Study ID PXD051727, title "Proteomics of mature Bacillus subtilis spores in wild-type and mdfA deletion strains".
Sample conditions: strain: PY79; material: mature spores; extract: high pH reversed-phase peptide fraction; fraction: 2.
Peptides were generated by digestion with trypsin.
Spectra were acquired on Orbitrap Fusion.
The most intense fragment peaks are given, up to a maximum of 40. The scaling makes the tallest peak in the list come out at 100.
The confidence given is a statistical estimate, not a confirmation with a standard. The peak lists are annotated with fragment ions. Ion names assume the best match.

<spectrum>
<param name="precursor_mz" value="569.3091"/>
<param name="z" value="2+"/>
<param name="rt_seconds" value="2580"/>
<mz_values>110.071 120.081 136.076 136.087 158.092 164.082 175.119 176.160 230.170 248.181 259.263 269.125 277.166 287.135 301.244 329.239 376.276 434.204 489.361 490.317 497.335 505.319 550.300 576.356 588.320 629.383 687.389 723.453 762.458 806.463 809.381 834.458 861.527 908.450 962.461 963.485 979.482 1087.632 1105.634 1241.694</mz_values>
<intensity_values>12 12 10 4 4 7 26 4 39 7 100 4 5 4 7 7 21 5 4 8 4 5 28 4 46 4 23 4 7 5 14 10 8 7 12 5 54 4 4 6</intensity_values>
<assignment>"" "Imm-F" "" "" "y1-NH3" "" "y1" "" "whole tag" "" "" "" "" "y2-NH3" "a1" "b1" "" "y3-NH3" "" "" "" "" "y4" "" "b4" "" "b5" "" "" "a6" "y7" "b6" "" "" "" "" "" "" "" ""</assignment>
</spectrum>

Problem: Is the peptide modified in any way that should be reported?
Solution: Yes, the peptide carries a TMT 6/10/11-plex tag on the N-terminus.

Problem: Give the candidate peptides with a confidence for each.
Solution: [+229.1629]-VGSDVFER [high]

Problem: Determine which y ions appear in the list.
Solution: y1, y4 and y7.

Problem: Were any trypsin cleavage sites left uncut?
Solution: Missed sites: 0.

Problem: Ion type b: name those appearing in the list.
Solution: b1, b4, b5 and b6.

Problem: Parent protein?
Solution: Aspartokinase 1 (dapG, Q04795), residues 253 to 260 (other genes whose proteins hold it: 1).